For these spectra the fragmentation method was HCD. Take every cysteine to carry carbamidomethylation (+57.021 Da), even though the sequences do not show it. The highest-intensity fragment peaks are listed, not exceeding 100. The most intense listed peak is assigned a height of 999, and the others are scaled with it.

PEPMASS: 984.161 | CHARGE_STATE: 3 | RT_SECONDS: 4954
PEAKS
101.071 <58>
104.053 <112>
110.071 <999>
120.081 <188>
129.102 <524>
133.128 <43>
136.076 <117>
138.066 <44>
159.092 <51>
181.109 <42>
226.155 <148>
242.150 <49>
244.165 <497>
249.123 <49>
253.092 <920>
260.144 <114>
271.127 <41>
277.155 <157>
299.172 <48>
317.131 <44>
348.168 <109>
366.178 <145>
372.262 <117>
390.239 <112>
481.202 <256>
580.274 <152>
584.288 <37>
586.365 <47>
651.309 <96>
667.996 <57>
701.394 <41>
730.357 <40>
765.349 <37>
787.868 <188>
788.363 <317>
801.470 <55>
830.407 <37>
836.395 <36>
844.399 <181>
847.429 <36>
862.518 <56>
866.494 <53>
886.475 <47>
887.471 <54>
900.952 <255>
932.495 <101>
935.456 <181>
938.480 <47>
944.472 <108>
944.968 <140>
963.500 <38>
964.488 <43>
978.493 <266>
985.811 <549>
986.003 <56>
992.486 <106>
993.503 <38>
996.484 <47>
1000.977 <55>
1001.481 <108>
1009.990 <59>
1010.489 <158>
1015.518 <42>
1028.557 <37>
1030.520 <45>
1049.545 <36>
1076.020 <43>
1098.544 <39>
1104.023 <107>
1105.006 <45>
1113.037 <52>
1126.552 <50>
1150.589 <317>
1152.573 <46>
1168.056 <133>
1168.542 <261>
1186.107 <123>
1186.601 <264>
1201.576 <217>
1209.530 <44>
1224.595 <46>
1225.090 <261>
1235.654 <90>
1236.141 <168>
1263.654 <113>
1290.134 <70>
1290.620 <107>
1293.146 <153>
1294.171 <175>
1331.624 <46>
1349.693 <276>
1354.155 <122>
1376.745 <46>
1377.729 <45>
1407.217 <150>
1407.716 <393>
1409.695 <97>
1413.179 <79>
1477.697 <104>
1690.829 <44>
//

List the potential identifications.
HDLDVANARPQGGQDILSMMGQLMKPK
Match confidence: confident

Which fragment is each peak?
244.165 = y2, 372.262 = y3, 801.470 = y7, 932.495 = y8, 1150.589 = y10, 1263.654 = y11, 1376.745 = y12, 1186.107 = y22^2+, 1235.654 = y23^2+, 1293.146 = y24^2+, 1349.693 = y25^2+, 1407.217 = y26^2+, 938.480 = y26^3+, 253.092 = b2, 366.178 = b3, 481.202 = b4, 580.274 = b5, 651.309 = b6, 765.349 = b7, 836.395 = b8, 992.486 = b9, 1331.624 = b13, 730.357 = b14^2+, 787.868 = b15^2+, 844.399 = b16^2+, 900.952 = b17^2+, 944.472 = b18^2+, 1009.990 = b19^2+, 1104.023 = b21^2+, 1168.056 = b22^2+, 1224.595 = b23^2+, 1290.134 = b24^2+, 1354.155 = b25^2+, 129.102 = y1-18, 226.155 = y2-18, 830.407 = y15-17^2+, 1049.545 = y19-17^2+, 348.168 = b3-18, 935.456 = b18-18^2+, 1000.977 = b19-18^2+, 1001.481 = b19-17^2+, 978.493 = precursor-17^3+, 242.150 = int QL, 260.144 = int MK, 299.172 = int GQL, 101.071 = immonium Q, 104.053 = immonium M, 110.071 = immonium H, 788.363 = b15^2+ isotope, 944.968 = b18^2+ isotope, 1186.601 = y22^2+ isotope, 1407.716 = y26^2+ isotope